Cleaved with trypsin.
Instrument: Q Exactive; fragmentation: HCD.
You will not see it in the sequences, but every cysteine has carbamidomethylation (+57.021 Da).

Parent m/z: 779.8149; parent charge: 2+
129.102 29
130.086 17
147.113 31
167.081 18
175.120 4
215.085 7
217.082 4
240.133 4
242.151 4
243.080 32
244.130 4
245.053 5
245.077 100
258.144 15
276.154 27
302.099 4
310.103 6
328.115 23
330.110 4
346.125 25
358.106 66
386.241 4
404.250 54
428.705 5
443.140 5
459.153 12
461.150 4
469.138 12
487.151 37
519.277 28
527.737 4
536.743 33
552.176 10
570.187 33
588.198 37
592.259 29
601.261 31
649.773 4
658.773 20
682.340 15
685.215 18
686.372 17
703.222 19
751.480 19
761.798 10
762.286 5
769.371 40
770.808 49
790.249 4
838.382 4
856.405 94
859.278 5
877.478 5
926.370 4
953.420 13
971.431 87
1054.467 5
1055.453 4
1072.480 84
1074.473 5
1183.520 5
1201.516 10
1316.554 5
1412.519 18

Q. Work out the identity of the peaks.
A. y1 = 147.113; y2 = 276.154; y3 = 404.250; y4 = 519.277; y5 = 682.340; y6 = 769.371; y7 = 856.405; y7++ = 428.705; y8 = 971.431; y9 = 1072.480; y9++ = 536.743; y10 = 1201.516; y10++ = 601.261; y11 = 1316.554; y11++ = 658.773; b2 = 243.080; b3 = 358.106; b4 = 487.151; b5 = 588.198; b6 = 703.222; b7 = 790.249; b12 = 1412.519; y1-H2O = 129.102; y1-NH3 = 130.086; y2-H2O = 258.144; y3-H2O = 386.241; y8-H2O = 953.420; y9-H2O = 1054.467; y9-NH3 = 1055.453; y9-H2O++ = 527.737; y10-H2O = 1183.520; y10-H2O++ = 592.259; y11-H2O++ = 649.773; b4-H2O = 469.138; b5-H2O = 570.187; b6-H2O = 685.215; b8-H2O = 859.278; a2 = 215.085; a3 = 330.110; a4 = 459.153; precursor-H2O++ = 770.808; int TD = 217.082; int DK = 244.130; int DE = 245.077; int DET-H2O = 328.115; int DET = 346.125; int DETD = 461.150

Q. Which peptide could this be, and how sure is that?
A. {"[Gln->pyro-Glu]-QMDETDSSYDKEK": "very high"}

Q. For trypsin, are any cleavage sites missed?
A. 1, located after K11.

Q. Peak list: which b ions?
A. b2, b3, b4, b5, b6, b7 and b12.